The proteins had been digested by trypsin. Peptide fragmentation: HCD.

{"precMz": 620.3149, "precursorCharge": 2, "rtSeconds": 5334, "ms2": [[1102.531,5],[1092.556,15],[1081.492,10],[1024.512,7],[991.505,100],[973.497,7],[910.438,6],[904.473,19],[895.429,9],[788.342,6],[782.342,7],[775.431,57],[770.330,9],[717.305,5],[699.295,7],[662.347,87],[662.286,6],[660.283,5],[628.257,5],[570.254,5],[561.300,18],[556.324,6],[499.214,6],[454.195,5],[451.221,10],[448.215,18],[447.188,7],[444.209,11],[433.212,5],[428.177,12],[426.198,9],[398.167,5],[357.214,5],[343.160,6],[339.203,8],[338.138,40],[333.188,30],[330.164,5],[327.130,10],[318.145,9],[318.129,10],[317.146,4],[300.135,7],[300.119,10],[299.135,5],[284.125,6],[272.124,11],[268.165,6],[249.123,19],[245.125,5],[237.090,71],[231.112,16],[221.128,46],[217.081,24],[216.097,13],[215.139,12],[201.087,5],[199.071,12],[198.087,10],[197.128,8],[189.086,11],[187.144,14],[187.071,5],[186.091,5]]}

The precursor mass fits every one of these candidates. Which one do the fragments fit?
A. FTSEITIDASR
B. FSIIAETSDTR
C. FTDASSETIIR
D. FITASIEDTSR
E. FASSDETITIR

Select A (FTSEITIDASR). b and y ions with a match: 9 for A, 1 for B, 3 for C, 1 for D and 1 for E.

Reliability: very strong
Peak assignments: 187.071 [DA internal] | 187.144 [IT-CO internal] | 189.086 [TS internal] | 197.128 [IT-H2O internal] | 199.071 [SE-H2O internal] | 215.139 [IT internal] | 217.081 [SE internal] | 221.128 [a2] | 231.112 [b2-H2O] | 245.125 [y2-NH3] | 249.123 [b2] | 300.119 [TSE-H2O internal] | 318.129 [TSE internal] | 318.145 [b3-H2O] | 330.164 [SEI internal] | 333.188 [y3] | 447.188 [b4-H2O] | 448.215 [y4] | 561.300 [y5] | 662.347 [y6] | 775.431 [y7] | 904.473 [y8] | 973.497 [y9-H2O] | 991.505 [y9] | 1092.556 [y10]
Probable co-eluting peptide: GASETAEAAITAM(ox) (2+), giving 216.097 [b3] | 237.090 [y2] | 338.138 [y3] | 451.221 [y4] | 717.305 [b8] | 788.342 [b9]